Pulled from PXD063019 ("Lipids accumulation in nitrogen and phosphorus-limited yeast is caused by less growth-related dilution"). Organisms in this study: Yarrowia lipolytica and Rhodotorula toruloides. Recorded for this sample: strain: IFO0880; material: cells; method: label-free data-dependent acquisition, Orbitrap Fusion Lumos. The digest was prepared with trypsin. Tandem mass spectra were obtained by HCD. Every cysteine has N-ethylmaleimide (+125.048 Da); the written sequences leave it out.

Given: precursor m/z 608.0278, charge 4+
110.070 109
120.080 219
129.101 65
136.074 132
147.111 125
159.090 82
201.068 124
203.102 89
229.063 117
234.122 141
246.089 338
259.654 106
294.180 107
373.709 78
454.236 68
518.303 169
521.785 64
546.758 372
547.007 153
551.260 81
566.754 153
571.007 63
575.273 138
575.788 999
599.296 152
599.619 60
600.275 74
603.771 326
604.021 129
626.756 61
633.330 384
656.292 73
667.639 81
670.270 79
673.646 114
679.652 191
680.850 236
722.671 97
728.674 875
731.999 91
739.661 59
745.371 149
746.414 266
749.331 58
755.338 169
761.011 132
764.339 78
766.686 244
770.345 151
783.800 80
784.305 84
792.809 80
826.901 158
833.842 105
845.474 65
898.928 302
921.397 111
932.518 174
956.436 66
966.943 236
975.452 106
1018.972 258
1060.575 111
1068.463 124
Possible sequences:
- MNFSH(ox)GSYEYHQSVIDNTRK, uncertain
- M(ox)NFSHGSYEYHQSVIDNTRK, outside chance
The peaks do not settle the modification site.
Assigned peaks, taking the likeliest candidate: 110.070 -> H immonium; 120.080 -> F immonium; 129.101 -> y1-H2O; 136.074 -> Y immonium; 147.111 -> y1; 229.063 -> b2-NH3; 246.089 -> b2; 259.654 -> y4 2+; 373.709 -> y6 2+; 454.236 -> y11 3+; 518.303 -> y4; 521.785 -> y9-H2O 2+; 546.758 -> y18 4+; 547.007 -> y18 4+ iso1; 599.619 -> y15 3+; 603.771 -> parent-NH3 4+; 604.021 -> parent-NH3 4+ iso1; 633.330 -> y5; 679.652 -> y17 3+; 680.850 -> y11 2+; 728.674 -> y18 3+; 745.371 -> y12 2+; 746.414 -> y6; 766.686 -> y19 3+; 783.800 -> b13-H2O 2+; 784.305 -> b13-NH3 2+; 792.809 -> b13 2+; 826.901 -> y13 2+; 833.842 -> b14-NH3 2+; 845.474 -> y7; 898.928 -> y15 2+; 932.518 -> y8; 966.943 -> y16-NH3 2+; 975.452 -> y16 2+; 1018.972 -> y17 2+; 1060.575 -> y9